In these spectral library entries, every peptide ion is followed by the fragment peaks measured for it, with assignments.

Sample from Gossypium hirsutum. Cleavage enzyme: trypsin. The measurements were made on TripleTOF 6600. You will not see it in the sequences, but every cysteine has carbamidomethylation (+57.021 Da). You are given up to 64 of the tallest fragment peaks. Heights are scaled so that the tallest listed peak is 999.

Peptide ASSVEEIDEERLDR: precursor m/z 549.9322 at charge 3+
[113.071, 13]
[131.082, 80] a2
[141.101, 17]
[159.078, 132] b2
[159.112, 53] int(SV-CO)
[169.096, 11]
[175.121, 21] y1
[187.107, 27] int(SV)
[210.088, 10]
[228.099, 81] b3-H2O
[246.112, 10] b3
[299.169, 14]
[317.181, 17] a4
[327.165, 41] b4-H2O
[345.170, 13] b4
[526.592, 12]
[587.804, 70]
[643.322, 16]
[688.366, 13] y5
[745.849, 162]
[789.392, 25]
[817.415, 13] y6
[932.456, 25] y7
[1045.471, 37]
[1045.545, 54] y8
[1174.566, 167] y9
[1285.596, 41] y10-H2O
[1303.610, 999] y10
[1303.734, 14]
[1402.654, 369] y11
[1402.799, 20]
[1471.654, 15]
[1471.693, 242] y12-H2O
[1471.722, 10]
[1489.722, 821] y12
[1489.857, 15]
[1540.735, 12]
[1558.730, 26] y13-H2O
[1558.780, 11]
[1576.755, 226] y13
[1586.717, 22]
[1611.795, 146]
[1629.771, 175]
[1647.777, 687]
[1647.897, 13]
Estimated confidence: 0.99

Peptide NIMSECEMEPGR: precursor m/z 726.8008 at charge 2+
[104.049, 65]
[200.138, 999] a2
[228.134, 801] b2
[228.161, 77]
[329.197, 559] y3
[359.175, 102] b3
[446.193, 47]
[458.221, 51]
[458.233, 152] y4
[458.246, 236]
[557.232, 52] b5-H2O
[575.236, 63]
[589.272, 80] y5
[589.281, 67]
[613.227, 67] y10++
[613.259, 94]
[718.287, 127] parent-NH3++
[718.327, 56] y6
[878.315, 90]
[878.347, 284] y7
[878.377, 78]
[878.430, 101]
[878.470, 44]
[978.314, 44]
[995.374, 44] b8
[1007.362, 141]
[1007.382, 94]
[1007.397, 78] y8
[1076.418, 48] y9-H2O
[1094.361, 95]
[1094.376, 48]
[1094.388, 113]
[1094.403, 258]
[1094.417, 351]
[1094.431, 477] y9
[1094.440, 177]
[1094.453, 97]
[1094.461, 209]
[1094.476, 97]
[1094.485, 64]
[1124.388, 49]
[1124.398, 49] b9
[1124.419, 97]
[1124.456, 97]
[1207.418, 117]
[1207.469, 50] y10-H2O
[1225.389, 67]
[1225.400, 50]
[1225.429, 361]
[1225.437, 185]
[1225.447, 185]
[1225.458, 398]
[1225.470, 714] y10
[1225.490, 501]
[1225.508, 384]
[1225.522, 50]
[1225.532, 112]
[1225.542, 84]
[1348.535, 52]
[1434.594, 96]
[1452.543, 72]
[1452.582, 234]
[1452.628, 126]
[1452.682, 54]
Estimated confidence: 0.99